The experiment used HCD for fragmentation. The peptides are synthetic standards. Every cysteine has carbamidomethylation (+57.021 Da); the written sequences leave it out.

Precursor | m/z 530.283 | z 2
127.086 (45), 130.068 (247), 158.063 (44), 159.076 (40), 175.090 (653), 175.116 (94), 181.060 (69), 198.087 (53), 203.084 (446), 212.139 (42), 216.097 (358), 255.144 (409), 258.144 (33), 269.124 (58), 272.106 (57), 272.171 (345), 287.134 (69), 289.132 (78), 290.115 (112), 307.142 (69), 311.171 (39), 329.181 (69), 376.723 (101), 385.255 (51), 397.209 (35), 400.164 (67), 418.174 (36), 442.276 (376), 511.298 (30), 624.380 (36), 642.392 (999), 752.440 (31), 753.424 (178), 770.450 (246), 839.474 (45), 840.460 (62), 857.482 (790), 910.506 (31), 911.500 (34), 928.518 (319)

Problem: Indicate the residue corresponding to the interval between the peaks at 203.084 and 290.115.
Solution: Measured gap 87.031 versus residue mass 87.032: a match to serine (S).

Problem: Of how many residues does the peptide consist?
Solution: A total of 10 residues.

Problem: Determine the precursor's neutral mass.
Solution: 1058.551 Da [(m/z − 1.00728) × 2].

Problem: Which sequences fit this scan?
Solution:
1. MASQLSGLPR - near certain, 99%

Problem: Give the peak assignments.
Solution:
ion	m/z
y(1)	175.116
y(2)	272.171
y(3)	385.255
y(4)	442.276
y(6)	642.392
y(7)	770.450
y(8)	857.482
y(9)	928.518
b(2)	203.084
b(3)	290.115
b(4)	418.174
y(2)-NH3	255.144
y(5)-H2O	511.298
y(6)-H2O	624.380
y(7)-H2O	752.440
y(7)-NH3	753.424
y(7)-H2O²⁺	376.723
y(8)-H2O	839.474
y(8)-NH3	840.460
y(9)-H2O	910.506
y(9)-NH3	911.500
b(3)-H2O	272.106
b(4)-H2O	400.164
a(2)	175.090
internal AS	159.076
internal SQ-H2O	198.087
internal SQ	216.097
internal LSG	258.144
internal ASQ-H2O	269.124
internal ASQ	287.134
internal SQL-H2O	311.171
internal SQL	329.181